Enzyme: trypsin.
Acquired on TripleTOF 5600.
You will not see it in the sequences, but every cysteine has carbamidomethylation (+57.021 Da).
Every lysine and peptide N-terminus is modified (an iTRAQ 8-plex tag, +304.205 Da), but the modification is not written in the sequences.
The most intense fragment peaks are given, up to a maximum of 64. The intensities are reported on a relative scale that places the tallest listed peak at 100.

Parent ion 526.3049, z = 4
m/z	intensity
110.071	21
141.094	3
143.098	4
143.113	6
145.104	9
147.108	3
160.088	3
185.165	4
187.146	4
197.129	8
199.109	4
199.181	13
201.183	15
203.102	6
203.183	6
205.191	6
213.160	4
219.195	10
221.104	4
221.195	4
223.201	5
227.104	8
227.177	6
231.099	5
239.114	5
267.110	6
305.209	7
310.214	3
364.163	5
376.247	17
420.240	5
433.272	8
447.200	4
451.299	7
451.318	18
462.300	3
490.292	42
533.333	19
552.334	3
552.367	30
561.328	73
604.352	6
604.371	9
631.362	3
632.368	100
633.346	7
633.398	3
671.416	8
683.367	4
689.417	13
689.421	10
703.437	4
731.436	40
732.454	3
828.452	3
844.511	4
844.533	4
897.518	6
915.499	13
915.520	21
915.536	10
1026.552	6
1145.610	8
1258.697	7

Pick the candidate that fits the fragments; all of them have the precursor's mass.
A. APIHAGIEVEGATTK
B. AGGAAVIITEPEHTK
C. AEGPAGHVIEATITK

Choice B (AGGAAVIITEPEHTK). b and y ions with a match: 3 for A, 14 for B and 4 for C.

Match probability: 99%
What each peak is: 451.318 [y1], 552.367 [y2], 689.421 [y3], 915.520 [y5], 1145.610 [y7], 1258.697 [y8], 420.240 [y8 3+], 376.247 [b1], 433.272 [b2], 490.292 [b3], 561.328 [b4], 632.368 [b5], 731.436 [b6], 844.511 [b7], 671.416 [y3-H2O], 897.518 [y5-H2O], 1026.552 [y6-H2O], 462.300 [a3], 533.333 [a4], 604.371 [a5], 703.437 [a6], 185.165 [internal VI-CO], 199.109 [internal EP-CO], 199.181 [internal II-CO], 203.102 [internal TE-CO], 213.160 [internal VI], 221.104 [internal HT-H2O], 227.104 [internal EP], 227.177 [internal II], 231.099 [internal TE], 239.114 [internal HT], 267.110 [internal EH], 364.163 [internal PEH], 110.071 [Imm-H]